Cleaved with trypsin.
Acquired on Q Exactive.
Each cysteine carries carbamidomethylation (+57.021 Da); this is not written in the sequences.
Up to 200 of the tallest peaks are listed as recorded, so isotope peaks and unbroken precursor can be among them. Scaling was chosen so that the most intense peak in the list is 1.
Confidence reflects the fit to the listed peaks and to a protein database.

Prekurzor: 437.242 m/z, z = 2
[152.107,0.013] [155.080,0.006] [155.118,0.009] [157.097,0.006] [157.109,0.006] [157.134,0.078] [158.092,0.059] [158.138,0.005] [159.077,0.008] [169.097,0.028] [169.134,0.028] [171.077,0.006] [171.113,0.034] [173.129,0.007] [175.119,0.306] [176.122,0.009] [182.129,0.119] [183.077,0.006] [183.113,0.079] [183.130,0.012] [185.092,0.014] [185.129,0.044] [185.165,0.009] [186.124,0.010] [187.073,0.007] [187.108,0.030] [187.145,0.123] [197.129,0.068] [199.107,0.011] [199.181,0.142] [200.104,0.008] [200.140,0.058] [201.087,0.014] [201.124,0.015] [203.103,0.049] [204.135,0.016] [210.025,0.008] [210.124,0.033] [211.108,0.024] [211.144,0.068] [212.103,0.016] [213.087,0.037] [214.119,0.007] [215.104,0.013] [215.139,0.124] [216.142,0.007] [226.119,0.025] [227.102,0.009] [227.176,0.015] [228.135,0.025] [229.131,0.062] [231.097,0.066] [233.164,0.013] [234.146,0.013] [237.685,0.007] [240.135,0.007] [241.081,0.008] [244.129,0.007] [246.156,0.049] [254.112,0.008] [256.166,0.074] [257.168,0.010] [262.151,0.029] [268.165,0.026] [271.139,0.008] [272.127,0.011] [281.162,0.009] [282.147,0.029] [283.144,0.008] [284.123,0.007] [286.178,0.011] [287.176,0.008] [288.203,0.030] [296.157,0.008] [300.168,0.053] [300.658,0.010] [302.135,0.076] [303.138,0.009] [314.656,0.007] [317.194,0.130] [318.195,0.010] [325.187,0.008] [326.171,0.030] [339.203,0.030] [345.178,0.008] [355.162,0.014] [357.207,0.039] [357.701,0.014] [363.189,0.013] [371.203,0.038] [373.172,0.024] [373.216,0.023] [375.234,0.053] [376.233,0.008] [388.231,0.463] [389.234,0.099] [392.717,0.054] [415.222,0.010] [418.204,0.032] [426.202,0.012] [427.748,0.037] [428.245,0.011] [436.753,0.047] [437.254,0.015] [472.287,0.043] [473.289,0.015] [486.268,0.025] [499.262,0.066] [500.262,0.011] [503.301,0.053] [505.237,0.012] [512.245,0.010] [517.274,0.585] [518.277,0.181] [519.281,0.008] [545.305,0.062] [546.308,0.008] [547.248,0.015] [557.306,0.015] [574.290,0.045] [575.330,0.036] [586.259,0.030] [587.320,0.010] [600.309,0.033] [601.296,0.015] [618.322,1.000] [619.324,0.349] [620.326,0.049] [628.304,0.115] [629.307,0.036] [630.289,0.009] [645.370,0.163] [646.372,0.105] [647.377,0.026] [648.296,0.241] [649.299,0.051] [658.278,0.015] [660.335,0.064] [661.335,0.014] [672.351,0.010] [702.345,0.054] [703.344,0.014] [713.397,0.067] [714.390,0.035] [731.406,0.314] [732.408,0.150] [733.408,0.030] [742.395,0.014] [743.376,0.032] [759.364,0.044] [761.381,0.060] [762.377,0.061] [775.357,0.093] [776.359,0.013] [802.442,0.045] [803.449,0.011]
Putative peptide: AALTEAAAR
Estimated probability: 99%
Modifications: none; Molecular formula: C36H64N12O13; Calculated mass: 872.4716 Da; Matched intensity: 62%; Bonds covered: 8 of 8; Observed mass: 872.469 Da; Residues whose order the peaks leave open: none
Interpreted peaks: y6 618.32 | y5 517.27 | y4 388.23 | y6 isotope 619.32 | y7 731.41 | y1 175.12 | y5 isotope 518.28 | y7 isotope 732.41 | y3 317.19 | int. LT 215.14 | int. LT-CO 187.15 | y4 isotope 389.23 | int. AL-CO 157.13 | int. TEA 302.14 | b3 256.17 | int. LT-H2O 197.13 | y7-H2O 713.40 | y5-H2O 499.26 | int. TE 231.10 | y2-NH3 229.13 | y1-NH3 158.09 | y8-H2O^2 392.72 | y3-NH3 300.17 | y2 246.16 | int. TE-CO 203.10 | y6 2nd isotope 620.33 | y8 802.44 | int. AL 185.13 | y4-NH3 371.20 | int. TE-H2O 213.09 | y6-H2O 600.31 | y7 2nd isotope 733.41 | b4-H2O 339.20 | int. ALT-H2O 268.17 | int. TEAA 373.17 | y6-NH3 601.30 | int. EA 201.09 | y5-H2O isotope 500.26 | int. EAA 272.13 | int. ALT 286.18 | y8 isotope 803.45 | int. ALTE 415.22 | y6-H2O^2 300.66 | y3 isotope 318.20 | b3 isotope 257.17 | int. TEA isotope 303.14 | y1 isotope 176.12 | int. EAA-H2O 254.11 | y5 2nd isotope 519.28 | int. TEA-H2O 284.12 | int. LT isotope 216.14 | int. AAA 214.12 | y1-H2O 157.11 | int. EA-H2O 183.08 | int. AL-CO isotope 158.14